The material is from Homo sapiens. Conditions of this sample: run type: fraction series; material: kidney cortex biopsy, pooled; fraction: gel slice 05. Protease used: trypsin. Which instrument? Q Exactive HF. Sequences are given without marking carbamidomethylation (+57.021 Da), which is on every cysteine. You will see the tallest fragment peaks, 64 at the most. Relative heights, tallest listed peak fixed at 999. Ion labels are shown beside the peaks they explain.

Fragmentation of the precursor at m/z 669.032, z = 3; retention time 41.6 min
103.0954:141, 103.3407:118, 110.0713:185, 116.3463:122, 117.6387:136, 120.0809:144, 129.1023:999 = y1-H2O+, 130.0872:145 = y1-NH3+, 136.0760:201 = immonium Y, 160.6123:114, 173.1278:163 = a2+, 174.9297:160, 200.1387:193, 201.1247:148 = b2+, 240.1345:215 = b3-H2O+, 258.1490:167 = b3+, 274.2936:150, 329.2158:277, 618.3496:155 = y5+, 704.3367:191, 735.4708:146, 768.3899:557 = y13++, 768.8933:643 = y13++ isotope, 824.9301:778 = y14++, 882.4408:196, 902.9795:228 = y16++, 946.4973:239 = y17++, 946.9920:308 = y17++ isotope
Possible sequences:
#1 ISGVIGPYRETVDSVERK, 90%
Modifications: none
Molecular formula: C87H145N25O29
Monoisotopic mass: 2004.0640 Da
Intensity explained: 69%
Cleavages seen: 6 of 17
Species: Homo sapiens